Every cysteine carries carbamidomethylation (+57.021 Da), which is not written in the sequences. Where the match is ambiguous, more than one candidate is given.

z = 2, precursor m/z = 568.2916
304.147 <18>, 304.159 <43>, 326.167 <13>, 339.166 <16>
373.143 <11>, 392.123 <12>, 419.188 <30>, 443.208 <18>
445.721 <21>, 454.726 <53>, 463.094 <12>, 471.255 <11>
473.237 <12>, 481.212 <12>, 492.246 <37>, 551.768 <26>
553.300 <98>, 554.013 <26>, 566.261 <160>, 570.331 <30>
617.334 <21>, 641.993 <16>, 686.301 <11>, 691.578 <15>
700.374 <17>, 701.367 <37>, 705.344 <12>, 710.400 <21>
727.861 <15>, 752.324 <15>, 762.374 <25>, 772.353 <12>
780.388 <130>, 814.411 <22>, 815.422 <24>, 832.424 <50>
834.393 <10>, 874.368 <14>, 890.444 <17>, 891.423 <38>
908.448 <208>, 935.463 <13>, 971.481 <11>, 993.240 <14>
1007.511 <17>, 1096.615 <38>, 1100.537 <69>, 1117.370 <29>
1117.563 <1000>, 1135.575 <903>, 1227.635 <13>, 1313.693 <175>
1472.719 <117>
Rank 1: QVQK[hydroxyisobutyryl]FDER
Probability correct: 0.90
Mods: hydroxyisobutyrylation on K4 | Cleavages seen: 6 of 7 | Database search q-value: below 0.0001
Identified fragments: prec 1135.575; y6 908.448; y4 566.261; y5 780.388; b4-17 553.300; y6^2+ 454.726; b6 832.424; y2 304.159; y6-17 891.423; y3 419.188; b4 570.331; y5-18 762.374; b6-18 814.411; y6-18^2+ 445.721; b5-17 700.374; y6-18 890.444; y7 1007.511; b3-17 339.166

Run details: The origin of the sample is Mus musculus. Conditions of this sample: material: kidney. Digestion of the proteins employed trypsin. These spectra were measured on timsTOF Pro. The peak lists were processed by MaxQuant, which moves fragments of known charge to their 1+ m/z.